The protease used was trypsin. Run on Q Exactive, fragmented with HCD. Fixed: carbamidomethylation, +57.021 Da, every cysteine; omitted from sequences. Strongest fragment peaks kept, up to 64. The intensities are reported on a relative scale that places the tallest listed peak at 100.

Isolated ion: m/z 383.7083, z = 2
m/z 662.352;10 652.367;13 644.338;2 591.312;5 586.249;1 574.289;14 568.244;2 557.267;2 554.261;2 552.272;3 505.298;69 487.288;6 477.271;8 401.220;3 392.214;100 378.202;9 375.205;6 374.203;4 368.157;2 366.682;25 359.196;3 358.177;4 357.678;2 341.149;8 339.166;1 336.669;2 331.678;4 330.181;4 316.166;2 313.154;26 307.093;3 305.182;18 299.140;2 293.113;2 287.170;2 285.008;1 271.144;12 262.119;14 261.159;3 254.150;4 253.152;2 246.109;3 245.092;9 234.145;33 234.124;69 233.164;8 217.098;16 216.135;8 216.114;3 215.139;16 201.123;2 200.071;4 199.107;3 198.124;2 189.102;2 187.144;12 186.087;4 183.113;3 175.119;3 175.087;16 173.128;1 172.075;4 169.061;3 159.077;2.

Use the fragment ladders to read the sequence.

At charge 2+, a precursor m/z of 383.7083 gives a neutral mass of 765.402 Da.

y series, C-terminal end first, starting from the mass of water plus a proton (19.018):
y2 234.145: +215.127 = a gap that may be K + S (this step gives no order)
y3 305.182: +71.037 = A
y4 392.214: +87.032 = S
y5 505.298: +113.084 = L/I
y6 652.367: +147.069 = F
The gap from the last y ion to the whole peptide (MH+) is 114.04, which corresponds to N

Take a proton (1.007) as the start and read the b series from the N-terminus:
b2 262.119: +261.112 = a gap that may be F + N (this step gives no order)
b3 375.205: +113.086 = L/I

From these steps alone: NFLSA[gap 215.127]. Leu and Ile weigh the same, so both are written L.

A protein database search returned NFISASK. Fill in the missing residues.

Gap 215.127 -> SK (215.127)
Peptide mass: 765.402 Da (calculated).

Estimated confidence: very strong, 99%
Annotated peaks:
392.214	y4
505.298	y5
234.124	a2
234.145	y2
305.182	y3
262.119	b2
652.367	y6
245.092	b2-NH3
233.164	int(FI-CO)
216.135	y2-H2O
487.288	y5-H2O
375.205	b3
358.177	b3-NH3
374.203	y4-H2O
246.109	int(SAS)
359.196	int(ISAS)
183.113	int(IS-H2O)
261.159	int(FI)
159.077	int(SA)
201.123	int(IS)
287.170	y3-H2O
253.152	y5²⁺
173.128	int(IS-CO)